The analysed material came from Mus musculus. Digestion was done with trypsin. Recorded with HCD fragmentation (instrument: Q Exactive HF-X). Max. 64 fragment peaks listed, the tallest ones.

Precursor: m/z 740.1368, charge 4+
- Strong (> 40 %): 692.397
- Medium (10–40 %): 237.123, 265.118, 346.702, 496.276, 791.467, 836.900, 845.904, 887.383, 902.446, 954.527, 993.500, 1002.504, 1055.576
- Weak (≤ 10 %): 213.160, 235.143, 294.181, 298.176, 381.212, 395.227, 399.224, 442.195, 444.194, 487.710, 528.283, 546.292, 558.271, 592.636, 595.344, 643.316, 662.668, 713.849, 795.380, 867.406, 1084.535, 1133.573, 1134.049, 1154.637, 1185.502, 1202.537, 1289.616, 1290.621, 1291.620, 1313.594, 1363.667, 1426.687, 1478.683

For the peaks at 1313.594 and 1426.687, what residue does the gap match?
The two peaks differ by 113.093; this matches leucine or isoleucine (L/I), residue mass 113.084.

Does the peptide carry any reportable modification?
No, there is none to report.

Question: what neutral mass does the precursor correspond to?
2956.518 Da, calculated as (m/z − 1.00728) × 4.

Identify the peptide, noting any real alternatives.
1. KRNEDEDSPNKLYTLVTYVPVTTFK (0.99)

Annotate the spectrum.
internal LV (213.160), internal YT-CO (237.123), internal YT (265.118), y(2) (294.181), y(5)(2+) (298.176), y(6)(2+) (346.702), y(3) (395.227), internal PVTT (399.224), b(7)(2+) (444.194), b(8)(2+) (487.710), y(4) (496.276), b(4) (528.283), internal PVTTF (546.292), y(5) (595.344), b(5) (643.316), y(6) (692.397), b(12)(2+) (713.849), y(7) (791.467), b(13)(2+) (795.380), b(14)-H2O(2+) (836.900), b(14)(2+) (845.904), b(7) (887.383), b(15)(2+) (902.446), y(8) (954.527), b(17)-H2O(2+) (993.500), b(17)(2+) (1002.504), y(9) (1055.576), b(19)(2+) (1133.573), y(10) (1154.637), b(10) (1185.502), b(11) (1313.594), b(12) (1426.687)

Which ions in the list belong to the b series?
b4, b5, b7, b8, b10, b11, b12, b13, b14, b15, b17 and b19.